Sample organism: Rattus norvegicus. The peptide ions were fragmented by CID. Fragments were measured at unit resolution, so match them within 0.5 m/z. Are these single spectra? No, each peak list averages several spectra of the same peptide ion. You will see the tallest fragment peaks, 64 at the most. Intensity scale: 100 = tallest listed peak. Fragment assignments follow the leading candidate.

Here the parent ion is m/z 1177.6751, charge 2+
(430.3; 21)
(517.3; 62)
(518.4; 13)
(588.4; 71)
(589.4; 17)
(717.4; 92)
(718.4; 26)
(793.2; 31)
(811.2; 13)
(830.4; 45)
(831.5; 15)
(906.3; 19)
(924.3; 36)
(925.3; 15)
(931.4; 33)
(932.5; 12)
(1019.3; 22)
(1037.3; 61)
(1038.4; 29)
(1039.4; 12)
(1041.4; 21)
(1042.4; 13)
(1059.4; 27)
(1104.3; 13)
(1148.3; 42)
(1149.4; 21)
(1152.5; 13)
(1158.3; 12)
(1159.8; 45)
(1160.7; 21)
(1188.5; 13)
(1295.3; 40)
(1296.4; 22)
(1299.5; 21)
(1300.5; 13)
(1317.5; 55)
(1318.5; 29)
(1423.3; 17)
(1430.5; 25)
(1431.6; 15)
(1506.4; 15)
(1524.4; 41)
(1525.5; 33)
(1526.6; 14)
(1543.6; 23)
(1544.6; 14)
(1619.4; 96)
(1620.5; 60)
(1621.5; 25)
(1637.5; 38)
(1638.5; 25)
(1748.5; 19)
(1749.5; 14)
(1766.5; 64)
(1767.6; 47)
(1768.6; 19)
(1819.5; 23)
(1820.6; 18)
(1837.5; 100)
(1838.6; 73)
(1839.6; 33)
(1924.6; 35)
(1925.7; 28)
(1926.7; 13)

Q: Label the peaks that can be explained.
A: {"y5": 517.3, "y5 isotope": 518.4, "y6": 588.4, "y6 isotope": 589.4, "y7": 717.4, "y7 isotope": 718.4, "b8-H2O": 793.2, "b8": 811.2, "y8": 830.4, "y8 isotope": 831.5, "b9-H2O": 906.3, "b9": 924.3, "b9 isotope": 925.3, "y9": 931.4, "y9 isotope": 932.5, "b10-H2O": 1019.3, "b10": 1037.3, "b10 isotope": 1038.4, "y10-H2O": 1041.4, "y10-H2O isotope": 1042.4, "y10": 1059.4, "y11": 1188.5, "b12": 1295.3, "b12 isotope": 1296.4, "y12-H2O": 1299.5, "y12-H2O isotope": 1300.5, "y12": 1317.5, "y12 isotope": 1318.5, "y13": 1430.5, "y13 isotope": 1431.6, "b14": 1524.4, "b14 isotope": 1525.5, "y14": 1543.6, "y14 isotope": 1544.6, "b15": 1637.5, "b15 isotope": 1638.5, "b16": 1766.5, "b16 isotope": 1767.6, "b18": 1924.6, "b18 isotope": 1925.7}

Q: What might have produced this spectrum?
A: DVALVLTVLLEEQTLEASLGLK, probability 0.99

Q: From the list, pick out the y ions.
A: y5, y6, y7, y8, y9, y10, y11, y12, y13 and y14.

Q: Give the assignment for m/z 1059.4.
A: It is y10 at m/z 1059.4: the last 10 residues (QTLEASLGLK), charge 1+.

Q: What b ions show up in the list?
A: b8, b9, b10, b12, b14, b15, b16 and b18.

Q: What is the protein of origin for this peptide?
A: Torsin-1A-interacting protein 1 (Tor1aip1, Q5PQX1), residues 505 to 526.